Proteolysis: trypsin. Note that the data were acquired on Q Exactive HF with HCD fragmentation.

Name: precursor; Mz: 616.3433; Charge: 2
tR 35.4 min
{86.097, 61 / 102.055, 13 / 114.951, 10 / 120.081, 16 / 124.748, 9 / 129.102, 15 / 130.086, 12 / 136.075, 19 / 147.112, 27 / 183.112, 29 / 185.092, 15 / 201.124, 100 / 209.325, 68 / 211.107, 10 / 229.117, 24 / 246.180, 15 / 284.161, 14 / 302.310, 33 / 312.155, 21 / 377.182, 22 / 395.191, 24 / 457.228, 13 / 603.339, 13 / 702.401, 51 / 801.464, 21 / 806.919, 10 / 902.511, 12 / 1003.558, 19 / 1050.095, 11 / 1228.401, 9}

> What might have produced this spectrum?
EVTTVVEDIVK (99%)

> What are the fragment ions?
y1 at 147.112; y2 at 246.180; y5 at 603.339; y6 at 702.401; y7 at 801.464; y8 at 902.511; y9 at 1003.558; b2 at 229.117; y1-H2O at 129.102; y1-NH3 at 130.086; b2-H2O at 211.107; b3-H2O at 312.155; a1 at 102.055; a2 at 201.124; int VEDI at 457.228; imm L/I at 86.097

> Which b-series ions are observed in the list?
b2.

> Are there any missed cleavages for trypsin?
Count: 0.